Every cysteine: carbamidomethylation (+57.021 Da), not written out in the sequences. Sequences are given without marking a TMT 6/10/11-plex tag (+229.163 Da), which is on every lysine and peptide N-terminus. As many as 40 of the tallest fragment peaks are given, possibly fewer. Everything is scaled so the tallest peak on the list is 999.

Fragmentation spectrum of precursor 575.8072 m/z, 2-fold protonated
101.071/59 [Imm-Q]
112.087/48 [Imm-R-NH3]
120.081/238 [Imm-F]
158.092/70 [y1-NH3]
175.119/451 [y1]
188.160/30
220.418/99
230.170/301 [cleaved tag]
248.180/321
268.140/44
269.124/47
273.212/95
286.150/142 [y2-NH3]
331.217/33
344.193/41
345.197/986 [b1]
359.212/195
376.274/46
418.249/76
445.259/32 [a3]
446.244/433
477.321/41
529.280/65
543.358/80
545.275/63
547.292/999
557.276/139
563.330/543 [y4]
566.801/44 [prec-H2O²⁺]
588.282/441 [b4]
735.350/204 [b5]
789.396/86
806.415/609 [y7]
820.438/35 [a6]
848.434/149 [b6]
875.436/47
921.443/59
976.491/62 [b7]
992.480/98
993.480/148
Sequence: N(+0.98)GADFLQR
Confidence: 99%
Other contenders: n/a
Monoisotopic mass: 1149.5981 Da | Precursor mass error: +1.5 ppm | Bonds covered: 5 of 7 | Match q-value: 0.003 | From protein: ABC transporter substrate-binding protein (DQK91_16210, A0A6P1ZEA1) | Residues: 171-178 | Precursor neutral mass: 1149.600 Da

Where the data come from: The origin of the sample is Oceanidesulfovibrio marinus. The proteins were cleaved with trypsin. Fragmentation was carried out by HCD, with Q Exactive Plus as the instrument.